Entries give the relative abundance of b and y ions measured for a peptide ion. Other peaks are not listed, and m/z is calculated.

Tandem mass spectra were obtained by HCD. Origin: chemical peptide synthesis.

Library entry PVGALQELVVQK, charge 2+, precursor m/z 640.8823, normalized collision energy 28
147.113 393 y1
197.128 752 b2
254.150 288 b3
275.171 255 y2
325.187 434 b4
374.240 376 y3
438.271 166 b5
473.308 177 y4
586.392 111 y5
592.356 93 y11^2
695.372 79 b7
808.456 189 b8
843.493 300 y7
907.525 193 b9
956.578 261 y8
1006.593 117 b10
1084.636 999 y10
1183.704 119 y11

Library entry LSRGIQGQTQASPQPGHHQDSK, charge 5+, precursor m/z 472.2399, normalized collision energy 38
147.113 268 y1
201.123 79 b2
234.145 749 y2
328.198 129 b6^2
349.172 80 y3
356.709 150 b7^2
357.224 66 b3
376.178 85 y6^2
377.516 60 y10^3
404.688 92 y7^2
414.246 190 b4
420.738 129 b8^2
453.215 483 y8^2
471.262 204 b9^2
477.230 186 y4
527.330 305 b5
565.771 239 y10^2
570.810 92 b11^2
609.286 134 y11^2
614.289 480 y5
655.389 562 b6
712.410 260 b7
751.348 191 y6
808.370 108 y7
840.469 415 b8
905.422 999 y8
941.516 127 b9

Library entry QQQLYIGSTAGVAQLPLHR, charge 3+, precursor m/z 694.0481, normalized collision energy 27
175.119 283 y1
257.124 264 b2
385.183 115 b3
417.751 165 y7^2
495.796 138 y9^2
522.315 999 y4
625.354 162 y12^2
635.399 294 y5
653.865 667 y13^2
661.330 188 b5
710.407 632 y14^2
763.457 438 y6
774.414 126 b6
791.939 696 y15^2
834.494 777 y7
848.481 260 y16^2
912.510 190 y17^2
933.563 106 y8
990.584 460 y9
1061.621 164 y10
1147.574 84 b11
1306.723 110 y13

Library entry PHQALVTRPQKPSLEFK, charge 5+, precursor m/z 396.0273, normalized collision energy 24
147.113 119 y1
182.092 23 b3^2
217.611 94 b4^2
235.119 350 b2
274.153 33 b5^2
294.181 188 y2
360.700 243 y6^2
363.178 251 b3
424.747 24 y7^2
434.215 546 b4
444.254 351 y11^3
477.277 999 y12^3
514.972 155 y13^3
536.308 35 y4
537.303 87 y9^2
547.299 127 b5
623.340 67 y5
665.878 240 y11^2
715.412 107 y12^2
720.393 256 y6

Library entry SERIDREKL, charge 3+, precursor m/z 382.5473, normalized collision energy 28
132.102 167 y1
187.095 12 b3^2
217.082 56 b2
260.197 25 y2
273.174 54 y4^2
301.151 4 b5^2
330.687 5 y5^2
373.183 50 b3
379.201 110 b6^2
387.229 12 y6^2
389.239 4 y3
443.723 243 b7^2
465.280 81 y7^2
486.267 18 b4
507.770 999 b8^2
529.801 148 y8^2
545.341 14 y4
601.294 130 b5
660.367 35 y5
757.395 5 b6
773.452 10 y6
886.438 5 b7